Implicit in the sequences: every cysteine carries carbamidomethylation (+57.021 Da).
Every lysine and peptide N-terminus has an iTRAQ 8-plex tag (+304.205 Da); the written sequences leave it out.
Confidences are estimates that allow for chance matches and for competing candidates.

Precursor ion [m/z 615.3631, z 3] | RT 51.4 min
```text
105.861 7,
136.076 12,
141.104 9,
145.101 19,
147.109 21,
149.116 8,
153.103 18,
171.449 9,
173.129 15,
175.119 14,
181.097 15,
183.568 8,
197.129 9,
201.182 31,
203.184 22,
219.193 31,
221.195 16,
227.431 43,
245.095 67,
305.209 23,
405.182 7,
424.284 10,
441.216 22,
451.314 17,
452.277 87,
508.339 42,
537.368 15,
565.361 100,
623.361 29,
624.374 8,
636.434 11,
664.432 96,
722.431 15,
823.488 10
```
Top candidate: FIVPM(+15.99)LTVDGK
Confidence: near certain, 99%
Modifications: oxidation on M5
Monoisotopic mass: 1843.0739 Da
Precursor mass error: -3.5 ppm
Matched intensity: 61%
Backbone bonds with an ion: 8 of 10
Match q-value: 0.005
Residues whose order the peaks leave open: P4-L6
Identified fragments:
  197.129 internal VP
  245.095 internal PM(+15.99)
  305.209 intact tag
  424.284 a1
  451.314 y1
  452.277 b1
  508.339 y2
  537.368 a2
  565.361 b2
  623.361 y3
  636.434 a3
  664.432 b3
  722.431 y4
  823.488 y5

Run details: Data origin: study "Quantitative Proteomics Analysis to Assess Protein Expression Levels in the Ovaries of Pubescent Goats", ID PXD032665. The sample material stems from Capra hircus. Experimental condition: strain: Anhui white goat; material: ovary; itraq mix: prepubertal and pubertal ovaries. Proteins were digested with trypsin. Data were collected on Q Exactive HF.